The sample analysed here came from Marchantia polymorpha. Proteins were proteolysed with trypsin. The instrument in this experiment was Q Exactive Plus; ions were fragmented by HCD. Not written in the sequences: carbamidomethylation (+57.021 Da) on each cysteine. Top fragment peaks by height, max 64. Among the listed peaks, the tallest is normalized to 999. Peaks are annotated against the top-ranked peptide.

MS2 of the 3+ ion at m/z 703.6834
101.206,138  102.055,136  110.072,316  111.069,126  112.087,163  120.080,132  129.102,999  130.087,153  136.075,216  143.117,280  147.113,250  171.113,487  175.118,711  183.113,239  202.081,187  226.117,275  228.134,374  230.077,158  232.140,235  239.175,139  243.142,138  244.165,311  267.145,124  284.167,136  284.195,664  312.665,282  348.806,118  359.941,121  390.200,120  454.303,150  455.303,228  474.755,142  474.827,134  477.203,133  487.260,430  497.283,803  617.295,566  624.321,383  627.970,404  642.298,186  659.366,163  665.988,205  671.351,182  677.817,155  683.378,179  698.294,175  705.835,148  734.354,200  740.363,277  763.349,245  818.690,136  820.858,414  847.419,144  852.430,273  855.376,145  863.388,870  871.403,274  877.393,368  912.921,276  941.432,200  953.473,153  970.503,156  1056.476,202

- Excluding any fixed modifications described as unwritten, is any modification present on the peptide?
  No, none to report.

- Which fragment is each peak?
  102.055 is immonium E; 110.072 is immonium H; 112.087 is immonium R-NH3; 175.118 is y1; 228.134 is b2; 312.665 is y5 2+; 474.755 is y8-NH3 2+; 487.260 is y4; 624.321 is y5; 627.970 is y16 3+; 705.835 is y12 2+; 734.354 is b13-H2O 2+; 763.349 is y13 2+; 820.858 is y14 2+; 852.430 is y7; 877.393 is y15 2+

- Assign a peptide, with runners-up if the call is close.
  #1 LNKLDDNSDELLDHPSQR | good